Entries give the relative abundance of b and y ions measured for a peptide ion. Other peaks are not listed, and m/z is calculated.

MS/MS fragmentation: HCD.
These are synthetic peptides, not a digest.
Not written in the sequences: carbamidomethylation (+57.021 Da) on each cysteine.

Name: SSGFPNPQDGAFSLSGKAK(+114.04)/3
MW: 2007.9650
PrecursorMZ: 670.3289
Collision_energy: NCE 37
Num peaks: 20
175.071 14 b2
232.093 20 b3
261.156 28 y1
332.193 40 y2
379.161 8 b4
460.288 24 y3
476.214 3 b5
517.309 40 y4
590.257 8 b6
604.341 100 y5
710.365 13 y13++
717.425 23 y6
804.457 33 y7
951.526 12 y8
987.417 4 b10
1022.563 4 y9
1058.454 9 b11
1079.584 7 y10
1194.611 7 y11
1419.723 4 y13

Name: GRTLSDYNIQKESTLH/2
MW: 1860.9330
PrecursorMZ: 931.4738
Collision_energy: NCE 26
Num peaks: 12
156.077 100 y1
269.161 22 y2
457.241 22 y4
586.283 11 y5
630.321 56 b6
674.331 22 y11++
853.939 33 b15++
907.427 22 b8
1020.511 33 b9
1148.569 44 b10
1232.627 22 y10
1706.871 11 b15

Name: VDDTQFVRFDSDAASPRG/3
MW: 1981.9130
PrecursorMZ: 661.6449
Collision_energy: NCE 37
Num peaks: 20
215.103 35 b2
329.193 20 y3
330.130 20 b3
416.225 22 y4
431.177 8 b4
487.262 27 y5
558.299 100 y6
589.781 32 y11++
639.315 33 y12++
673.326 13 y7
712.849 70 y13++
760.358 45 y8
776.879 42 y14++
805.373 4 b7
827.403 72 y15++
875.385 16 y9
876.397 17 b16++
884.916 68 y16++
942.430 80 y17++
1022.454 20 y10

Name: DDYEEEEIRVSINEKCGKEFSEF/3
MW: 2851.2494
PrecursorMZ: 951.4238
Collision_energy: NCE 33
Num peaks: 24
166.086 64 y1
231.061 100 b2
295.129 9 y2
382.161 14 y3
394.124 92 b3
523.167 47 b4
566.261 12 y9++
590.244 17 b9++
652.210 19 b5
781.252 6 b6
786.367 27 y6
843.388 33 y7
915.446 14 y15++
971.988 26 y16++
1003.419 38 y8
1005.441 12 b16++
1036.510 19 y17++
1101.031 27 y18++
1131.514 21 y9
1165.552 42 y19++
1230.073 42 y20++
1260.557 7 y10
1279.571 10 b21++
1374.599 9 y11

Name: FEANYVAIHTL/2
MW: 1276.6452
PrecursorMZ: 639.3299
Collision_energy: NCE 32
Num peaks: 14
132.102 1 y1
277.118 100 b2
348.155 18 b3
370.208 69 y3
462.198 7 b4
483.293 13 y4
554.330 42 y5
573.783 2 b10++
625.262 8 b5
653.398 29 y6
816.461 17 y7
930.504 17 y8
1001.541 39 y9
1130.584 8 y10

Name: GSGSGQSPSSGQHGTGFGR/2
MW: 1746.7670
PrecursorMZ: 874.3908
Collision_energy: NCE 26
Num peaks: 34
175.119 5 y1
232.140 13 y2
289.114 4 b4
346.136 3 b5
379.209 5 y3
436.230 15 y4
474.194 7 b6
537.278 11 y5
561.226 19 b7
594.299 53 y6
637.797 20 y13++
658.279 3 b8
701.827 6 y14++
730.337 21 y15++
731.358 29 y7
745.311 4 b9
773.853 13 y16++
802.364 35 y17++
832.343 3 b10
845.880 6 y18++
889.365 3 b11
916.438 17 y9
1003.470 13 y10
1017.423 4 b12
1090.502 7 y11
1154.482 19 b13
1187.555 100 y12
1211.504 5 b14
1274.587 43 y13
1312.551 6 b15
1369.573 4 b16
1459.667 4 y15
1516.641 5 b17
1573.663 3 b18

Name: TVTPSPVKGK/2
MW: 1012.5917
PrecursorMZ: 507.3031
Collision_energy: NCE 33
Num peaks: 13
147.113 13 y1
201.123 88 b2
204.134 8 y2
264.679 3 y5++
302.171 23 b3
332.229 15 y3
356.721 27 y7++
407.245 42 y8++
431.298 2 y4
528.350 43 y5
615.382 28 y6
712.435 100 y7
813.483 67 y8

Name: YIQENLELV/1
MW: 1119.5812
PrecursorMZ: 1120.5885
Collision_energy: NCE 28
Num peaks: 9
277.155 24 b2
360.213 4 y3
405.213 58 b3
534.256 45 b4
648.299 70 b5
761.383 100 b6
844.441 12 y7
890.425 71 b7
1003.509 22 b8

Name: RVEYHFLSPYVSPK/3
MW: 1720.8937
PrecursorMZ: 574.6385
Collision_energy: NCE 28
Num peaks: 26
147.113 10 y1
244.166 39 y2
331.198 24 y3
343.174 100 b5++
345.695 10 y6++
385.219 15 b3
389.211 2 y7++
416.709 71 b6++
430.266 5 y4
473.251 22 b7++
516.767 22 b8++
548.283 34 b4
565.293 5 b9++
587.816 2 y10++
593.329 5 y5
646.825 10 b10++
685.342 46 b5
690.382 34 y6
696.359 5 b11++
739.875 5 b12++
777.414 41 y7
832.410 5 b6
890.498 27 y8
945.494 2 b7
1032.526 5 b8
1037.567 10 y9

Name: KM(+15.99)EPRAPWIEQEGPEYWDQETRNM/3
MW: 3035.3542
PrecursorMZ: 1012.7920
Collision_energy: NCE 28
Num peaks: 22
506.755 3 b8++
521.250 4 y4
563.297 4 b9++
627.819 5 b10++
650.293 4 y5
691.848 9 b11++
734.812 8 y11++
756.369 10 b12++
763.322 8 y12++
778.351 10 y6
784.880 5 b13++
893.378 9 y7
897.928 6 b15++
979.459 9 b16++
1012.503 100 b8
1079.458 12 y8
1125.587 4 b9
1242.521 5 y9
1254.630 4 b10
1316.598 5 y21++
1468.616 6 y11
1525.638 7 y12

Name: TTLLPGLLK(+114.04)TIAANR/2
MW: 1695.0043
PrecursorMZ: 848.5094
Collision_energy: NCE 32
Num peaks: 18
175.119 3 y1
203.103 7 b2
289.162 2 y2
316.187 20 b3
360.199 3 y3
429.271 3 b4
431.236 5 y4
544.320 3 y5
634.378 64 y11++
645.368 9 y6
690.920 8 y12++
696.429 2 b7
887.506 10 y7
1000.590 12 y8
1113.674 3 y9
1170.695 8 y10
1267.748 100 y11
1380.832 4 y12

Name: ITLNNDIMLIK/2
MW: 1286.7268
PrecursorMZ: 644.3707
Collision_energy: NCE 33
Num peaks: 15
147.113 41 y1
215.139 100 b2
260.197 21 y2
373.281 15 y3
480.763 5 y8++
504.321 23 y4
537.305 5 y9++
617.405 18 y5
671.336 3 b6
732.432 23 y6
846.475 26 y7
915.460 3 b8
960.518 64 y8
1028.544 5 b9
1174.650 23 y10

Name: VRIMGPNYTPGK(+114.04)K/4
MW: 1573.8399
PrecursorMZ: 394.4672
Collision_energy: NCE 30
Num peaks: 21
147.113 9 y1
256.177 31 b2
272.166 18 y4++
279.165 1 b5++
322.690 2 y5++
327.691 1 b6++
369.261 33 b3
384.713 2 b7++
389.251 21 y2
446.272 18 y3
466.245 4 b8++
500.301 19 b4
509.769 3 y8++
538.280 1 y9++
543.325 94 y4
557.323 100 b5
644.373 15 y5
768.419 24 b7
807.436 7 y6
921.479 5 y7
931.482 2 b8